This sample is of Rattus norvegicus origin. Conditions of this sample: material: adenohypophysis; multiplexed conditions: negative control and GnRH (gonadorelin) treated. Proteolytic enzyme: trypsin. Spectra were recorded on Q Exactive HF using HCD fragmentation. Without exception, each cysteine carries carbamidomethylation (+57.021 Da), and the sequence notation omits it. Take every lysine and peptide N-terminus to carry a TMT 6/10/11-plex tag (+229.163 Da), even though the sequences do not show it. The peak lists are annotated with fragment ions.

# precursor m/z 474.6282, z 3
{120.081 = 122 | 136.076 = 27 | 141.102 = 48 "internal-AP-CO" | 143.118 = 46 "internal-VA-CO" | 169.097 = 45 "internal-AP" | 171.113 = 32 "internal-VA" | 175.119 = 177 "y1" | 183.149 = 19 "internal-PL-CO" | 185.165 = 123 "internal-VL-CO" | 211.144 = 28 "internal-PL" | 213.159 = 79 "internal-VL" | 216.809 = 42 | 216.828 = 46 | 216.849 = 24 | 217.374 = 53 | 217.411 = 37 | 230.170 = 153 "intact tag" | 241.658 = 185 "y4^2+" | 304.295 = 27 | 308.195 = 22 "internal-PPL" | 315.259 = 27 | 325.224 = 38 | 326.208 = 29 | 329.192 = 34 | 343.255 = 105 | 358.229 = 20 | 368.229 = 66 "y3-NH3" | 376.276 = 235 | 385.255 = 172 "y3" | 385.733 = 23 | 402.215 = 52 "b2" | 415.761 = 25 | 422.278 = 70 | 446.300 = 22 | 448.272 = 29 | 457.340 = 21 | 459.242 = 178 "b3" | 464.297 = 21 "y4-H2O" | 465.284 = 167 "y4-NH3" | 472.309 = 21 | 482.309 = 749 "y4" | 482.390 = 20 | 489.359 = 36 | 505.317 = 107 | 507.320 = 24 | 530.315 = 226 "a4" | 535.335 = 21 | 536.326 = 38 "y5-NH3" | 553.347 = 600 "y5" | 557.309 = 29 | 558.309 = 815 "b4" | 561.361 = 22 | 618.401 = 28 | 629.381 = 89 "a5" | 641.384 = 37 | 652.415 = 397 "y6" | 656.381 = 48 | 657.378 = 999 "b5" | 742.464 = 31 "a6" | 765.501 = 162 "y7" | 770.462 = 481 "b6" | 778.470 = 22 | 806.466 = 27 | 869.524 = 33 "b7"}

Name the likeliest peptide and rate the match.
GDGVVLVAPPLR, firm

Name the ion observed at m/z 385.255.
The ion at m/z 385.255 is y3, corresponding to the last 3 residues (PLR), charge 1+.

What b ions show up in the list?
b2, b3, b4, b5, b6 and b7.

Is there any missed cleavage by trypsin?
Count: 0.

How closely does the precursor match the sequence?
We calculate m/z 474.6274, so the error is +1.6 ppm.